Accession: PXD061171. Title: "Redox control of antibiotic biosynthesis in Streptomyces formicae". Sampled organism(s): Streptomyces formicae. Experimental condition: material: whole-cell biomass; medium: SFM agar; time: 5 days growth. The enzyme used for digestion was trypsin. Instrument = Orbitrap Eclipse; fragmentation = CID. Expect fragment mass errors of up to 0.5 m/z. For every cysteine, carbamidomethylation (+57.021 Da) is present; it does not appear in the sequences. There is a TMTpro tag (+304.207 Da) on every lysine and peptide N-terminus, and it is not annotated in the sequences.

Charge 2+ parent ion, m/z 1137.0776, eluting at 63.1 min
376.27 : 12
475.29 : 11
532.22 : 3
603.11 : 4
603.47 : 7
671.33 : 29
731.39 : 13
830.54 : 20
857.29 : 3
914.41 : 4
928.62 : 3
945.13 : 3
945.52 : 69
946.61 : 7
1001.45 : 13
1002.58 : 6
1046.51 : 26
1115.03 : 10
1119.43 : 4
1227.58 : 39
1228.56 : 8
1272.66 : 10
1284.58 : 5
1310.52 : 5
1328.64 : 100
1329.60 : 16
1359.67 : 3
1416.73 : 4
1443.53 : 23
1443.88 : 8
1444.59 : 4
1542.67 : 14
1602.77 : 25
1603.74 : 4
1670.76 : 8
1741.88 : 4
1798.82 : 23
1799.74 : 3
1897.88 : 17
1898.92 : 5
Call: AVGAQVDTPESGGEPNVWR (prob. 99%)
Modified residues: only the fixed ones; Chemical formula: C92[13C]7H154N26[15N]2O33; Matched intensity: 93%; Cleavages seen: 12 of 18; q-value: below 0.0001; From protein: 3-phosphoshikimate 1-carboxyvinyltransferase (aroA, A0A291QFR3); Taxon: Streptomyces formicae; Residues the ladder does not order: P9-E10, G13-E14, P15-R19
Fragment matches: {"b1": 376.27, "b2": 475.29, "b3": 532.22, "b4": 603.47, "y5": 671.33, "b5": 731.39, "b6": 830.54, "y7": 857.29, "y8": 914.41, "b7-NH3": 928.62, "b7": 945.52, "b7 13C": 946.61, "y9": 1001.45, "y9 13C": 1002.58, "b8": 1046.51, "y11": 1227.58, "y11 13C": 1228.56, "b10": 1272.66, "y12-H2O": 1310.52, "y12": 1328.64, "y12 13C": 1329.60, "b11": 1359.67, "b12": 1416.73, "y13": 1443.53, "y14": 1542.67, "b14": 1602.77, "b14 13C": 1603.74, "y15": 1670.76, "y16": 1741.88, "y17": 1798.82, "y17 13C": 1799.74, "y18": 1897.88, "y18 13C": 1898.92}